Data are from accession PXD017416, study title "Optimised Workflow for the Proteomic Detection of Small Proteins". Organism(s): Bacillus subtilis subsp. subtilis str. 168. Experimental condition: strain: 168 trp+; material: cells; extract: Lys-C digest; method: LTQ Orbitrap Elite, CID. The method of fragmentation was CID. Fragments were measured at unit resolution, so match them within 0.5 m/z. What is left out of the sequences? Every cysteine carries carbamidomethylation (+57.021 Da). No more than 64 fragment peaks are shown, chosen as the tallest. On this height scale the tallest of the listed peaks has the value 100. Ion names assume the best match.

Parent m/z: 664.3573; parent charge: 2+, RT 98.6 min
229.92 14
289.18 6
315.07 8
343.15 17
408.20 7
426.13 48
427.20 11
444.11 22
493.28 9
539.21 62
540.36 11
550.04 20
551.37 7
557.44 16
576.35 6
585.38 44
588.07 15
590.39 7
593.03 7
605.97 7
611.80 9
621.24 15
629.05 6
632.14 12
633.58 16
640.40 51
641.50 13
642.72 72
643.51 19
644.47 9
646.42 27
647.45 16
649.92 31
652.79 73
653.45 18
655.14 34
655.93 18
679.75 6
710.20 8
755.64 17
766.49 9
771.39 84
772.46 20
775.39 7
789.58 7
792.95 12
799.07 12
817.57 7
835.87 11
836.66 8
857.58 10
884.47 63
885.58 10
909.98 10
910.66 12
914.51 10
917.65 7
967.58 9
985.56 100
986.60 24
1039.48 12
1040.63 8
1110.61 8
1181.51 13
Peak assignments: 289.18 -> y3, 640.40 -> y6, 771.39 -> y7, 884.47 -> y8, 985.56 -> y9, 493.28 -> y9(2+), 550.04 -> y10(2+), 585.38 -> y11(2+), 229.92 -> b2, 343.15 -> b3, 444.11 -> b4, 1039.48 -> b9, 1110.61 -> b10, 1181.51 -> b11, 408.20 -> y4-H2O, 576.35 -> y11-H2O(2+), 315.07 -> a3, 426.13 -> y4 or b4-H2O, 539.21 -> y5 or b5-H2O, 655.14 -> parent-H2O(2+), 641.50 -> y6 M+1, 772.46 -> y7 M+1, 885.58 -> y8 M+1, 986.60 -> y9 M+1, 1040.63 -> b9 M+1
Interpretation: (carb)-DAITLMTLHAAK
Estimated confidence: 75%
Precursor neutral mass: 1326.700 Da